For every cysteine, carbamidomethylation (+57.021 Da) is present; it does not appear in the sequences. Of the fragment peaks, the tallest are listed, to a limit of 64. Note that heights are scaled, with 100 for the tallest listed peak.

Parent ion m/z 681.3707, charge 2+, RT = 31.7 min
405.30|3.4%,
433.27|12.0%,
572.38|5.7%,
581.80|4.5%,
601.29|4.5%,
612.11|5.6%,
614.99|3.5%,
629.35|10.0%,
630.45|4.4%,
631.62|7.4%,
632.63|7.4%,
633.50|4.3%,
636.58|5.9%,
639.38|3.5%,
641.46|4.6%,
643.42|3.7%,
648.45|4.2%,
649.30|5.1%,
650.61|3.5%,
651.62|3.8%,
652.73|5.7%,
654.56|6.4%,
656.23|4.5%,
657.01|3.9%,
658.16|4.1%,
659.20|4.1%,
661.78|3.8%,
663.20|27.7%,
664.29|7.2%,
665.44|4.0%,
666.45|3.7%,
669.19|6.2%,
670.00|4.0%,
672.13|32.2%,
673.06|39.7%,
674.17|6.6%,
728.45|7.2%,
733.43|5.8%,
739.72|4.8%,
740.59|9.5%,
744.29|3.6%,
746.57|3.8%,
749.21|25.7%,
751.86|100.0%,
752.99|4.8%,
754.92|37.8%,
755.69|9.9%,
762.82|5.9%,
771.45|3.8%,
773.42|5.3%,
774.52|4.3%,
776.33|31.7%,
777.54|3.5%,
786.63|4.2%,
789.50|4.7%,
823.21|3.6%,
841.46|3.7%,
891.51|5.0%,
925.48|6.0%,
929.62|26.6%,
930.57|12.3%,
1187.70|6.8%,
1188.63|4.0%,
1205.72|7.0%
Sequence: RFEPVPAQYVR (99%)
Molecular formula: C63H96N18O16
Share of listed intensity explained: 19%
Backbone bonds with an ion: 4 of 10
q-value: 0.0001
Protein match: Neuropilin-2 (Nrp2, O35276)
Stretches of unproven order: F2-E3, P4-V5, P6-Q8, Y9-R11
Peaks accounted for: 733.43 -> y6, 929.62 -> y8 +PV, 1205.72 -> y10 +FE, 433.27 -> b3 +RFE, 629.35 -> b5 +PV, 925.48 -> b8 +PAQ, 405.30 -> a3, 672.13 -> precursor-H2O^2, 630.45 -> b5 13C, 930.57 -> y8 13C

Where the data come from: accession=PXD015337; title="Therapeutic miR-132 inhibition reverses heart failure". Taxon: Rattus norvegicus. The sample: material: neonatal rat cardiomyocytes, membrane protein fraction. The digestion used trypsin. Spectra were acquired on Orbitrap Fusion Lumos. Low-resolution MS/MS; allow 0.5 m/z on fragment masses.